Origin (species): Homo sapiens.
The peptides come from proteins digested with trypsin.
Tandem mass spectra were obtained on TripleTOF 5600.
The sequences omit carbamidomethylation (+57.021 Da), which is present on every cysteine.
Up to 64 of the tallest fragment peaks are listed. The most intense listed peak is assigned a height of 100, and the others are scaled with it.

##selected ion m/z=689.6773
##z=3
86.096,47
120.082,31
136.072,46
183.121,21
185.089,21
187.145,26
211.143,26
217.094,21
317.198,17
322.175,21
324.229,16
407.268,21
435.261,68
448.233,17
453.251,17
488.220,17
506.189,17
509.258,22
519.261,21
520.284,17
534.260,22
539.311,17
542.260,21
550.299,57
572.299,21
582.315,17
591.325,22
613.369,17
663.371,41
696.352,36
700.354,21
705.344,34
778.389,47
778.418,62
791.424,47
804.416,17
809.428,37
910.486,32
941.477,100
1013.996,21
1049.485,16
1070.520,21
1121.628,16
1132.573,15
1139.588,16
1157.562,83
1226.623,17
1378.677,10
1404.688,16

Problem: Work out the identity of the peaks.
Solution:
86.096 → immonium L/I
120.082 → immonium F
211.143 → internal-PL
322.175 → b3-H2O
324.229 → internal-PLL
435.261 → b4-H2O
550.299 → y4
582.315 → b5
663.371 → y5
696.352 → b6
778.418 → y6
791.424 → b7-H2O
809.428 → b7
910.486 → b8
941.477 → y7
1070.520 → y8
1157.562 → y9

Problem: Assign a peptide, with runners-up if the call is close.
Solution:
1. EPLLENLTSEYDLDLFR - 99%

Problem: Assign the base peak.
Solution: The peak at m/z 941.477 is y7: the last 7 residues (YDLDLFR), charge 1+.